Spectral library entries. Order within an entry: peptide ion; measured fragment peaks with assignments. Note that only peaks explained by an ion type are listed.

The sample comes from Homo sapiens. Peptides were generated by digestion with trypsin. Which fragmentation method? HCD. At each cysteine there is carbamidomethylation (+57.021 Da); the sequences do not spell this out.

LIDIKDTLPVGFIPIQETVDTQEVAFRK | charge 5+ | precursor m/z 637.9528
120.08 [533] [immonium F]
169.13 [285] [internal-PV-CO]
183.15 [288] [internal-LP-CO]
197.13 [160] [internal-PV]
199.18 [539] [a2]
211.14 [169] [internal-LP]
227.17 [272] [b2]
254.15 [175] [internal-PVG]
339.20 [224] [internal-PIQ]
342.20 [191] [b3]
401.21 [293] [internal-PVGF]
489.77 [202] [y8^2]
514.30 [557] [internal-PVGFI]
521.32 [400] [y4]
547.28 [318] [y9^2]
583.34 [212] [b11^2]
587.64 [348] [y15^3]
596.82 [227] [y10^2]
620.39 [232] [y5]
647.34 [470] [y11^2]
656.88 [229] [b12^2]
702.85 [196] [y12-H2O^2]
711.86 [629] [y12^2]
749.43 [341] [y6]
766.89 [332] [y13-H2O^2]
767.38 [875] [y13-NH3^2]
775.89 [705] [y13^2]
799.45 [326] [b7]
877.49 [164] [y7]
880.96 [999] [y15^2]
912.53 [543] [b8]
978.54 [283] [y8]
1039.56 [178] [y18^2]
1093.56 [350] [y9]
1165.67 [321] [b11]
1312.75 [171] [b12]
Probability: 99%